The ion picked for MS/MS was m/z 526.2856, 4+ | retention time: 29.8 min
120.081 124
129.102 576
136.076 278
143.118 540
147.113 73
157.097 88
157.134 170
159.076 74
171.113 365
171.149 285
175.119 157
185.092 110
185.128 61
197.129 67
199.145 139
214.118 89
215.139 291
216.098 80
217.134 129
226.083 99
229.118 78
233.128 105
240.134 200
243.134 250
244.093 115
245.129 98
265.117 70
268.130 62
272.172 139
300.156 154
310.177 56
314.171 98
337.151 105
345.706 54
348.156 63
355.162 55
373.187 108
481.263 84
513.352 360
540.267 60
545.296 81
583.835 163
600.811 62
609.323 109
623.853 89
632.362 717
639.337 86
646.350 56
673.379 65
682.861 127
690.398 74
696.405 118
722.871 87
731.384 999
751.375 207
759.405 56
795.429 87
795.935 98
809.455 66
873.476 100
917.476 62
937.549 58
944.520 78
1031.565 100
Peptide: VAVNEKPFQQAAEYVRPR 99%
Modifications: none; Calculated monoisotopic mass: 2101.1069 Da; Error: +3.1 ppm; Explained intensity: 37%; Bonds covered: 10 of 17; Observed mass: 2101.113 Da; Cleavage: one end was not made by the enzyme
Explained peaks: {"y12++": 731.384, "a2": 143.118, "b2": 171.113, "imm Y": 136.076, "y1": 175.119, "y2": 272.172, "y11++": 682.861, "imm F": 120.081, "y10++": 609.323, "int(PFQ)": 373.187, "y13++ M+1": 795.935, "y12-NH3++": 722.871, "y13++": 795.429, "y8++": 481.263, "y9++": 545.296, "y5": 690.398, "y5-NH3": 673.379, "y10-NH3++": 600.811, "y5++": 345.706}

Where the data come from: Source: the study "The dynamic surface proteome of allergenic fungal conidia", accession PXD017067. Proteins were subjected to digestion with trypsin. Note that the instrument was Q Exactive.